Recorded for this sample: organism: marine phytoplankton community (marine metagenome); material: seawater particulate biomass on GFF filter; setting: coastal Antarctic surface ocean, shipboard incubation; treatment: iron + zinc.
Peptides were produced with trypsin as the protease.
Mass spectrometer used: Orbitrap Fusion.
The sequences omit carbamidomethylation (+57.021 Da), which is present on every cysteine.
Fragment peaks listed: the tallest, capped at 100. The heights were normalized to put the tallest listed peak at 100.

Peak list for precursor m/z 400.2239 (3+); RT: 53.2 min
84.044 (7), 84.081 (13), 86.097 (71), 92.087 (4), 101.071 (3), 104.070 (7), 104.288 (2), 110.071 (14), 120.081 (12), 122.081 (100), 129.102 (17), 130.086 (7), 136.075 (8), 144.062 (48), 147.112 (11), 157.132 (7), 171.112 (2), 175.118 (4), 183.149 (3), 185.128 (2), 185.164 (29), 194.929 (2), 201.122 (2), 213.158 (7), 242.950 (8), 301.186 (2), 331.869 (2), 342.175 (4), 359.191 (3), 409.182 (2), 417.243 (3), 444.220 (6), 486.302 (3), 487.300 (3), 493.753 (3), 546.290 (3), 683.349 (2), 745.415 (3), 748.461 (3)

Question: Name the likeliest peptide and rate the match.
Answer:
- VIVGFHEAAQK [0.99]

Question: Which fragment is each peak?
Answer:
86.097  imm(L/I)
185.164  a2
129.102  y1-18
110.071  imm(H)
84.081  imm(K-17)
120.081  imm(F)
147.112  y1
84.044  imm(E-18)
130.086  y1-17
213.158  b2
444.220  y8(2+)
342.175  y6(2+)
493.753  y9(2+)
546.290  y5
417.243  y4
101.071  imm(Q)
683.349  y6
409.182  int(HEAA)

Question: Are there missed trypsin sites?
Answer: No missed cleavages.

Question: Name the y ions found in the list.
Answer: y1, y4, y5, y6, y8 and y9.

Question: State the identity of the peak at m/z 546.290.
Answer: Peak m/z 546.290 -> y5: the last 5 residues (EAAQK), charge 1+.

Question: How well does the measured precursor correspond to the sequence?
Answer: Taking 400.2241 as the calculated m/z, the error equals -0.6 ppm.